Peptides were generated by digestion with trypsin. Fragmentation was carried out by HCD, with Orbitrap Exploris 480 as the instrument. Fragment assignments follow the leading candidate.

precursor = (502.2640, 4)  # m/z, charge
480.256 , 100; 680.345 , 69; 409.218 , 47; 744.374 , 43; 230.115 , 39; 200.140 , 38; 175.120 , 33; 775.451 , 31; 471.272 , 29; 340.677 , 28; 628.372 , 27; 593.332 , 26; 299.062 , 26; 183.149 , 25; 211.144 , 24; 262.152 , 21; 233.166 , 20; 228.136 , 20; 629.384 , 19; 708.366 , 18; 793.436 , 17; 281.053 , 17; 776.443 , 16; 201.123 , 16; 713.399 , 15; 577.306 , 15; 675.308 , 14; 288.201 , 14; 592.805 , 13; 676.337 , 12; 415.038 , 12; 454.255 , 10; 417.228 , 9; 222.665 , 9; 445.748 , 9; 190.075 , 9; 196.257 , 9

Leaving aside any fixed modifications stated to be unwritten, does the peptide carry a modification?
No reportable modification.

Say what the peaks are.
[(175.120, "y1 +R"), (262.152, "y2 +S"), (409.218, "y3 +F"), (480.256, "y4 +A"), (593.332, "y5 +I"), (708.366, "y6 +D"), (230.115, "b2 +TQ"), (454.255, "b8++"), (445.748, "b8-NH3++")]

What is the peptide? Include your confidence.
TQLIAHDKEVYDIAFSR, near certain

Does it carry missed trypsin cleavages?
The sequence shows 1: after K8.